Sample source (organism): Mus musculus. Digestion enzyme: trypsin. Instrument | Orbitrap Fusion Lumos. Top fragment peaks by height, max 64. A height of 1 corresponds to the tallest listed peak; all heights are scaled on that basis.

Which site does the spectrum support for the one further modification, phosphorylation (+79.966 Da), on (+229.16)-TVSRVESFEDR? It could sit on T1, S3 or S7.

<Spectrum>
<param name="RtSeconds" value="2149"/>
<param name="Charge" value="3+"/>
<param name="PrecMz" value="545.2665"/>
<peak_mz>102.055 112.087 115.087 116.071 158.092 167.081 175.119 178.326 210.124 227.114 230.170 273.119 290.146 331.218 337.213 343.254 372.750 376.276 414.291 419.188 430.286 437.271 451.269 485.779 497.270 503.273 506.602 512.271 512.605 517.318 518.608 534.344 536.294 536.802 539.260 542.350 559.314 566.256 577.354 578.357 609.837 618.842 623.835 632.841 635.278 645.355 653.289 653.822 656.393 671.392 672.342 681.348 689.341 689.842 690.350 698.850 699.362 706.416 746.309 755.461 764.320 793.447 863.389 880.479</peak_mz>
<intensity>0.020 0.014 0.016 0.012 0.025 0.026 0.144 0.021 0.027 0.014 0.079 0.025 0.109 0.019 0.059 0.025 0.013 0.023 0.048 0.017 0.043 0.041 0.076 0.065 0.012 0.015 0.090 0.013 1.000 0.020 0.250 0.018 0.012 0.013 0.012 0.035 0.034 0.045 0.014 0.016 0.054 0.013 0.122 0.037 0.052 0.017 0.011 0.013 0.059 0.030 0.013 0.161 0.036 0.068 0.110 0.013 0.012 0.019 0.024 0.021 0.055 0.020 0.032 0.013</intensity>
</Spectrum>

Site = S7; peptide = (+229.16)-TVSRVES(+79.97)FEDR. Take b(4)^2 at 337.213, b(6)^2 at 451.269 and b(3) at 517.318: this evidence fits S7 and not S3. On the basis of b(4)^2 at 337.213, b(2) at 430.286 and b(6)^2 at 451.269, the site that fits is S7, not T1.

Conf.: high, 99%
Marked peaks: {"y(1)": 175.119, "y(2)": 290.146, "y(3)": 419.188, "y(4)": 566.256, "b(1)": 331.218, "b(2)": 430.286, "b(3)": 517.318, "b(4)^2": 337.213, "b(6)^2": 451.269, "y(1)-NH3": 158.092, "y(2)-NH3": 273.119, "y(5)-H3PO4": 635.278, "y(6)-H3PO4": 764.320, "y(7)-H3PO4": 863.389, "b(4)-NH3": 656.393, "b(5)-NH3": 755.461, "b(7)-H3PO4^2": 485.779, "b(8)-H3PO4^2": 559.314, "b(9)-H3PO4^2": 623.835, "b(10)-H3PO4^2": 681.348, "precursor-H3PO4^3": 512.605, "precursor-H2O^3": 539.260, "imm E": 102.055, "imm R-NH3": 112.087, "cleaved tag": 230.170}